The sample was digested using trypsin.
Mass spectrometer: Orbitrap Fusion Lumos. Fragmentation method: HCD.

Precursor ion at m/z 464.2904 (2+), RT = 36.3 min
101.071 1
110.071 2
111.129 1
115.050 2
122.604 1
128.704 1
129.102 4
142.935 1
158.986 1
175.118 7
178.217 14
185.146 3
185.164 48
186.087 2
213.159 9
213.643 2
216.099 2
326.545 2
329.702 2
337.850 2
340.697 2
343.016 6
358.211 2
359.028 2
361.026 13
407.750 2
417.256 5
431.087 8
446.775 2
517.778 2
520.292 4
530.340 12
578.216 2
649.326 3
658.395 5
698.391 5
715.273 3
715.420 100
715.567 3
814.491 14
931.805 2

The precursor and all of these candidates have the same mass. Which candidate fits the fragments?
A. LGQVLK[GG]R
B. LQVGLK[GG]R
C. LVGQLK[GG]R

Answer: C (LVGQLK[GG]R).

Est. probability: 99%
Identified fragments: 715.420 = y5, 185.164 = a2, 814.491 = y6, 530.340 = y3, 213.159 = b2, 175.118 = y1, 698.391 = y5-NH3, 658.395 = y4, 417.256 = y2, 358.211 = y5^2, 407.750 = y6^2, 329.702 = y4^2, 186.087 = int(GQ), 101.071 = imm Q